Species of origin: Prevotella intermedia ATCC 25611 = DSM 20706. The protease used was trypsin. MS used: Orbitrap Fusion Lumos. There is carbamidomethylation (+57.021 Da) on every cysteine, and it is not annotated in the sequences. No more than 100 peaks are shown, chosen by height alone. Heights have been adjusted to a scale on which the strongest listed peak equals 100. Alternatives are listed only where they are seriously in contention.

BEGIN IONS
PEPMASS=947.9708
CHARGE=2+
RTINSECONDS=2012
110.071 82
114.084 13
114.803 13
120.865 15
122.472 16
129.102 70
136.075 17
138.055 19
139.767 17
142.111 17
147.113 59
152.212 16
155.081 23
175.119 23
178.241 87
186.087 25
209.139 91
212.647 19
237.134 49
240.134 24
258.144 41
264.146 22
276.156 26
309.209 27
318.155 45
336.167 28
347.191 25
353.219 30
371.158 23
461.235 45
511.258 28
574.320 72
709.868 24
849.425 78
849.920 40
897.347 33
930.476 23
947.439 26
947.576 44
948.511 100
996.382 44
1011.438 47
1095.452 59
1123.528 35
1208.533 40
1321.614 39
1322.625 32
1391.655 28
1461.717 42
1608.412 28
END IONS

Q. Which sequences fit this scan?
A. TPHVDCGDNVIIINAEK [confident]

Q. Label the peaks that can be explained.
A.
  110.071 immonium H
  574.320 y5
  129.102 y1-H2O
  1095.452 b10
  147.113 y1
  318.155 b3-H2O
  461.235 y4
  996.382 b9
  258.144 y2-H2O
  1208.533 b11
  1321.614 b12
  1322.625 b12 isotope
  336.167 b3
  276.156 y2
  347.191 y3